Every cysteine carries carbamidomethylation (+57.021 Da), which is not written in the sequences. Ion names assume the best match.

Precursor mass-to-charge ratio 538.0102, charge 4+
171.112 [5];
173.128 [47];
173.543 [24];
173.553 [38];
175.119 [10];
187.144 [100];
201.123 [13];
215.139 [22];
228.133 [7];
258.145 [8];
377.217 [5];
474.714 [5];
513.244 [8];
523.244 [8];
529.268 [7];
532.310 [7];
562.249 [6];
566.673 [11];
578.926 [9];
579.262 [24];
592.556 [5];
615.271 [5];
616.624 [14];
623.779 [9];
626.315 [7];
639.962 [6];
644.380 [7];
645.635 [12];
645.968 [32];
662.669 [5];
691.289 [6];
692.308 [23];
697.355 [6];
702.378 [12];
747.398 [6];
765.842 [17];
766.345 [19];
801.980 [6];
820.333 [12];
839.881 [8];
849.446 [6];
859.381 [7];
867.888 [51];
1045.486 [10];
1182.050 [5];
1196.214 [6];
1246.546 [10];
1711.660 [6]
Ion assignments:
175.12: y1 +R
562.25: y4 +EEE
691.29: y5 +E
820.33: y6 +E
474.71: y7(2+) +K
1045.49: y8 +P
523.24: y8(2+)
1246.55: y10 +NS
623.78: y10(2+)
692.31: y11(2+) +H
765.84: y12(2+) +F
867.89: y14(2+) +GF
578.93: y14(3+)
616.62: y15(3+) +L
645.64: y16(3+) +S
215.14: b2 +TL
615.27: y10-NH3(2+)
859.38: y14-NH3(2+)
187.14: a2
171.11: LG internal
173.13: LS-CO internal
201.12: LS internal
258.15: KE internal
766.35: y12(2+) M+1
Best candidate: TLSLGFFHNSPKEEEEER
Est. probability: 99%
Elemental formula: C94H141N25O33; Mass error: -0.3 ppm; Share of listed intensity explained: 63%; Bonds covered: 12 of 17; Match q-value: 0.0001; Protein's organism: Mus musculus; Stretches of unproven order: T1-L2, G5-F6, N9-S10

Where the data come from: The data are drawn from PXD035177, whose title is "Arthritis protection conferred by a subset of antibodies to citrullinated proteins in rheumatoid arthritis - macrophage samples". The sample material stems from Mus musculus. Recorded for this sample: material: macrophage protein extract; treatment: LPS stimulation overnight; dose: 500 ng/ml LPS; extract: immunoprecipitation with biotinylated monoclonal antibody. The protease here was trypsin. The fragmentation method was HCD, and the measurements were made on Orbitrap Fusion Lumos.